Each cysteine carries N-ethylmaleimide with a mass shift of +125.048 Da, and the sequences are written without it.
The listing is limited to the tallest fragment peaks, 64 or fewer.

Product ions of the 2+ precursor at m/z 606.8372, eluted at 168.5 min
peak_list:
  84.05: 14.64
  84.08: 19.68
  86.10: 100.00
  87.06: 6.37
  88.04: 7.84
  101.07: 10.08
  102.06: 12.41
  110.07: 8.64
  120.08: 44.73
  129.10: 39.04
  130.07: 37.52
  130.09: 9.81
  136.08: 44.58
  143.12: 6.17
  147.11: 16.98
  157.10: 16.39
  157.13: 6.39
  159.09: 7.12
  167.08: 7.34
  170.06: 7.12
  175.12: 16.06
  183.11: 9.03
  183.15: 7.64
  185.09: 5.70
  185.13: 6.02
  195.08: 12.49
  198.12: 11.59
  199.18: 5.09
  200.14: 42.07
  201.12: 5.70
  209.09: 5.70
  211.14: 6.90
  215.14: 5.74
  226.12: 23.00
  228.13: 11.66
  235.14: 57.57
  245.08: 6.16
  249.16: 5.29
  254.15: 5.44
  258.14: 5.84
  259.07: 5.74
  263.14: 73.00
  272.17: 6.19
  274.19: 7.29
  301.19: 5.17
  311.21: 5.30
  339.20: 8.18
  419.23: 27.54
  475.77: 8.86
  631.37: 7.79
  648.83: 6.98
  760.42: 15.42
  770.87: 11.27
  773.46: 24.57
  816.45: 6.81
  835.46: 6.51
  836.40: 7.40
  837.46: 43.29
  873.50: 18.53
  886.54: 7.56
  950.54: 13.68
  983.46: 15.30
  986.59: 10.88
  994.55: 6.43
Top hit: VYLPLM[Oxidation]GYIK [fairly high, 90%]
Mass error: -2.1 ppm
Bonds covered: 3 of 9
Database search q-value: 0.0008
Protein's organism: Drosophila melanogaster
Assignments: L/I immonium at 86.10, b2 at 263.14, a2 at 235.14, Y immonium at 136.08, y7 at 837.46, y1-H2O at 129.10, y7^2+ at 419.23, y7-CH4SO at 773.46, K-NH3 immonium at 84.08, y1 at 147.11, y8 at 950.54, y1-NH3 at 130.09, y8^2+ at 475.77, y8-CH4SO at 886.54

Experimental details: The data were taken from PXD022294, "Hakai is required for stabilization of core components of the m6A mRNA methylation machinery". The sample was obtained from Drosophila melanogaster. Sample conditions: strain: S2R+; material: cells; genotype: control knockdown (lacZ dsRNA). Cleavage enzyme: trypsin. How were the spectra acquired? On Q Exactive Plus, using HCD.